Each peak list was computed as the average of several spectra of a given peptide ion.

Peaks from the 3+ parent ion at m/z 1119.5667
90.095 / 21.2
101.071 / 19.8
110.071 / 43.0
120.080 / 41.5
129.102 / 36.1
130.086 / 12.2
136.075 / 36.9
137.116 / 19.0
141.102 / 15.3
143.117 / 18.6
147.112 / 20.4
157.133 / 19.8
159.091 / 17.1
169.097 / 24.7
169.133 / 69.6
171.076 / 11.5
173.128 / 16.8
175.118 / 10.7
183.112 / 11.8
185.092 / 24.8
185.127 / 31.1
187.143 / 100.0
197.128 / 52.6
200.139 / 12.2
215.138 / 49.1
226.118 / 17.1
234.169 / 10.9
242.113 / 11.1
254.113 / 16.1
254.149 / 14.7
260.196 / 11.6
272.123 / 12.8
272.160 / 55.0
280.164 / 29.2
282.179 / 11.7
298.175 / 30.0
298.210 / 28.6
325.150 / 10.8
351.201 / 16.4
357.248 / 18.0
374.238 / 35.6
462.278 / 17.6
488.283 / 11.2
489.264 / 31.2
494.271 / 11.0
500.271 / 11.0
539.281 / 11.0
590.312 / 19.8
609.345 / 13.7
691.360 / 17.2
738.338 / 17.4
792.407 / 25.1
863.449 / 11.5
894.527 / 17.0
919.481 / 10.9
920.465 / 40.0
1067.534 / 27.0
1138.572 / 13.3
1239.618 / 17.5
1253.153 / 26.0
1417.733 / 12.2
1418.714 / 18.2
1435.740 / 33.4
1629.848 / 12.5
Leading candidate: TLGLDGFSVKNNDTVTTSAPVTAFGATTTN(deam)NIK
Estimated confidence: fairly high
Lower-ranked matches: TLGLDGFSVKNNDTVTTSAPVTAFGATTTNN(deam)IK - very low
These differ only in where the modification sits.
Matched intensity: 55%; Backbone bonds with an ion: 16 of 32; Protein: Flagellin (fliC, P04949); Location: 167-199; Species: Escherichia coli; Order not fixed by the main ion series: T1-L2, L4-D5, G6-A19, P20-V21
Identified fragments for the leading candidate:
imm. F	120.080
y1-H2O	129.102
y1-NH3	130.086
int(AP-CO)	141.102
y1	147.112
int(AP)	169.097
a2	187.143
b2-H2O	197.128
b2	215.138
b3-H2O	254.149
y2	260.196
b3	272.160
int(PVT-H2O)	280.164
int(PVT)	298.175
y3	374.238
y4	489.264
b5	500.271
b6-H2O	539.281
y5	590.312
y6	691.360
y7	792.407
y8	863.449
y9	920.465
y10	1067.534
y11	1138.572
y12	1239.618
y14-H2O	1417.733
y14-NH3	1418.714
y14	1435.740

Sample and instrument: Taxon: Escherichia coli. Acquired with HCD fragmentation.